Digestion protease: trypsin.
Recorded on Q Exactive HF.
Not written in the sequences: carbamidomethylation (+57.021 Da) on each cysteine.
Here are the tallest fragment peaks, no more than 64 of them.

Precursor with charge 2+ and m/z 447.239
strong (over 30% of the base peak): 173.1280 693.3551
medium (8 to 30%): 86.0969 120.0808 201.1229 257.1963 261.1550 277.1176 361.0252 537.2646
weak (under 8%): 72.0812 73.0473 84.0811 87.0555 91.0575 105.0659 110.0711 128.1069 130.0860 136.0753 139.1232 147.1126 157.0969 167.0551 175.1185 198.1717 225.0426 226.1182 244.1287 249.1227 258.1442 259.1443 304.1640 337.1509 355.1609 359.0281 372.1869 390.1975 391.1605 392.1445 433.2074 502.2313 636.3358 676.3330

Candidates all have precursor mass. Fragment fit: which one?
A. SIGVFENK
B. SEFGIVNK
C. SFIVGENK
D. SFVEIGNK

The answer is A, SIGVFENK. In terms of matched b and y ions, the counts are 8 for A, 2 for B, 3 for C and 2 for D.

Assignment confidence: secure
Identified fragments:
V immonium 72.0812
K-NH3 immonium 84.0811
L/I immonium 86.0969
N immonium 87.0555
F immonium 120.0808
y1-NH3 130.0860
y1 147.1126
int GV 157.0969
a2 173.1280
b2 201.1229
y2-NH3 244.1287
int FE-CO 249.1227
b3 258.1442
y2 261.1550
int FE 277.1176
int GVF 304.1640
y3-H2O 372.1869
y3 390.1975
int FEN 391.1605
int GVFE 433.2074
y4 537.2646
y5 636.3358
y6-NH3 676.3330
y6 693.3551